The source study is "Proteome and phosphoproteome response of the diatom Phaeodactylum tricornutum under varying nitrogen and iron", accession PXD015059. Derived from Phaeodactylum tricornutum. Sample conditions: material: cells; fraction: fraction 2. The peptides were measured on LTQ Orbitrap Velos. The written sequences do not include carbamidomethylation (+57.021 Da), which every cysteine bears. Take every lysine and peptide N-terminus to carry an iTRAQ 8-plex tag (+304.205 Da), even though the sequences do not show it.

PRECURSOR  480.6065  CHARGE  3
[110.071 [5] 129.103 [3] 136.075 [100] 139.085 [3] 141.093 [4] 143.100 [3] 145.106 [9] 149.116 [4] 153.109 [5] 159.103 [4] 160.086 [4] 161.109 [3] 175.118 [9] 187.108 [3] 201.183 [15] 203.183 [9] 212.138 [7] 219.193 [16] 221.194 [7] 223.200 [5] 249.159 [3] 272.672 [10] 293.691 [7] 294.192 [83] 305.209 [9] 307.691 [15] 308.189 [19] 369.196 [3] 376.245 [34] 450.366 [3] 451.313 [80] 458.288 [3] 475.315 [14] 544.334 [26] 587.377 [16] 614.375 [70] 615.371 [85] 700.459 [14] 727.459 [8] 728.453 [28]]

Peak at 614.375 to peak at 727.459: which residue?
Gap: 113.084 | Match: leucine or isoleucine (L/I) | Residue mass: 113.084

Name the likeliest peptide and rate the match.
AVS(+79.97)ALYK [99%]

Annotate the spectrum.
136.075 (imm. Y); 305.209 (cleaved tag); 307.691 (y_2++); 376.245 (b_1); 451.313 (y_1); 475.315 (b_2); 544.334 (b_3-H3PO4); 614.375 (y_2); 615.371 (b_4-H3PO4); 727.459 (y_3); 728.453 (b_5-H3PO4)